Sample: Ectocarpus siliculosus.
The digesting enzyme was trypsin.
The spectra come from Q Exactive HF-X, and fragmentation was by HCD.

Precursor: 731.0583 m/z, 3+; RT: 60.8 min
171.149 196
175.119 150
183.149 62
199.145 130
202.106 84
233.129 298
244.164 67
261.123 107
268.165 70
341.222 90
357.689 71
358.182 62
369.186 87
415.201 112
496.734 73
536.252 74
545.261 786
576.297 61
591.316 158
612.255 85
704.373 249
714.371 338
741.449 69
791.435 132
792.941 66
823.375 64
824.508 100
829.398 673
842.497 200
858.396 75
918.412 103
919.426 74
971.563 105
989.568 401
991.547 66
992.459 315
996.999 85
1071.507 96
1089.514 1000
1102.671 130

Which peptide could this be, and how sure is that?
- VVSIKDVTFIPYN[Deamidated]GC[Carbamidomethyl]RPPK | 0.99

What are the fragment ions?
171.149 a2, 199.145 b2, 233.129 internal PY-CO, 244.164 y2, 261.123 internal PY, 268.165 b3-H2O, 341.222 y3, 357.689 y6^2, 415.201 y7^2, 496.734 y8^2, 545.261 y9^2, 714.371 y6, 741.449 b7, 829.398 y7, 842.497 b8, 971.563 b9-H2O, 989.568 b9, 992.459 y8, 1089.514 y9

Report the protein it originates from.
Small ribosomal subunit protein uS11c (rps11, D1J732), residues 101 to 119.

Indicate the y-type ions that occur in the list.
y2, y3, y6, y7, y8 and y9.

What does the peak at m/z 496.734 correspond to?
m/z 496.734 is identified as y8^2, representing the last 8 residues (YNGCRPPK), charge 2+.

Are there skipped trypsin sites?
Yes, 1; the enzyme did not cut after K5.